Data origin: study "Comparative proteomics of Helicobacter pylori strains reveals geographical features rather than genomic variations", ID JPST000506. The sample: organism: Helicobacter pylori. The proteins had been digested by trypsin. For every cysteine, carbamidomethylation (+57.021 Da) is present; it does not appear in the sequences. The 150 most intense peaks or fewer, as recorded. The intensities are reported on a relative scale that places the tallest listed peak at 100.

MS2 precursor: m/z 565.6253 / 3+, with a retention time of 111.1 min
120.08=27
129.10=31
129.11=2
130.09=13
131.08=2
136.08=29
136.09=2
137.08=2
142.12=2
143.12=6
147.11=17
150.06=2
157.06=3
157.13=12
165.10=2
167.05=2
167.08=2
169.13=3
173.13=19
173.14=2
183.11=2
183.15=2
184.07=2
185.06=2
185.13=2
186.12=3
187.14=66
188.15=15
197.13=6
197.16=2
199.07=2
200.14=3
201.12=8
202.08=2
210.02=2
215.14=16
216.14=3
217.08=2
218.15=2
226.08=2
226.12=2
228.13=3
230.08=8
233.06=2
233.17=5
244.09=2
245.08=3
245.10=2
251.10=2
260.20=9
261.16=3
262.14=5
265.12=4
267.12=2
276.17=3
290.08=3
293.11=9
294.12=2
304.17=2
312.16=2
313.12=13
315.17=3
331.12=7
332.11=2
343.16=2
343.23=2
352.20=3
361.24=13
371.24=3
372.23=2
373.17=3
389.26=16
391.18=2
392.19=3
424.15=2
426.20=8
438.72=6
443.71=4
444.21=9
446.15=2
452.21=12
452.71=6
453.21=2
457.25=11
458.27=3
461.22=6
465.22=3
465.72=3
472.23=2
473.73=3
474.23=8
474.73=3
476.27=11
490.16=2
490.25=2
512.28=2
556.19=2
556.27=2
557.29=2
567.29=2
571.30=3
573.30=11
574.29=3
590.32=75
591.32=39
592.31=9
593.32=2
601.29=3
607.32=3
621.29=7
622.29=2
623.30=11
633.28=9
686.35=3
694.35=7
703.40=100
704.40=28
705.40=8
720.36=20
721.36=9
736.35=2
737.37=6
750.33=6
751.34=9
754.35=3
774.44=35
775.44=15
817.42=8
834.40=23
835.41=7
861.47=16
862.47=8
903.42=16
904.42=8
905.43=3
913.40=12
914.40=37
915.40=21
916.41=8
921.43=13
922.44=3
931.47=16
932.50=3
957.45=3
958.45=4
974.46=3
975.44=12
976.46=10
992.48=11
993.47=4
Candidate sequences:
* KFLSDENSAINDTLK	99%
Elemental formula: C73H119N19O27 | Monoisotopic mass: 1693.8523 Da | Intensity explained: 63% | Cleavages seen: 11 of 14 | Precursor neutral mass: 1693.854 Da | Specificity: one end was not made by the enzyme
Identified fragments: 120.08 (immonium F); 129.10 (y1-H2O); 130.09 (y1-NH3); 147.11 (y1); 157.13 (AI-CO internal); 173.13 (LS-CO internal); 183.11 (LS-H2O internal); 184.07 (NS-H2O internal); 185.13 (AI internal); 187.14 (TL-CO internal); 188.15 (TL-CO internal iso1); 197.13 (TL-H2O internal); 199.07 (DT-H2O internal); 200.14 (IN-CO internal); 201.12 (LS internal); 202.08 (NS internal); 215.14 (TL internal); 216.14 (TL internal iso1); 217.08 (DT internal); 226.08 (EN-H2O internal); 228.13 (IN internal); 230.08 (ND internal); 233.17 (FL-CO internal); 244.09 (EN internal); 245.08 (DE internal); 260.20 (y2); 261.16 (FL internal); 276.17 (b2); 313.12 (ENS-H2O internal); 331.12 (ENS internal); 332.11 (SDE internal); 343.16 (IND internal); 343.23 (y3-H2O); 352.20 (y6^2); 361.24 (y3); 371.24 (b3-H2O); 372.23 (b3-NH3); 389.26 (b3); 444.21 (INDT internal); 446.15 (SDEN internal); 452.21 (b8-H2O^2); 461.22 (b8^2); 476.27 (y4); 574.29 (b5-NH3); 590.32 (y5); 591.32 (y5 iso1); 703.40 (y6); 720.36 (b6); 721.36 (b6 iso1); 774.44 (y7); 775.44 (y7 iso1); 834.40 (b7); 861.47 (y8); 862.47 (y8 iso1); 903.42 (b8-H2O); 904.42 (b8-H2O iso1); 905.43 (b8-H2O iso2); 921.43 (b8); 922.44 (b8 iso1); 974.46 (b9-H2O); 975.44 (b9-NH3)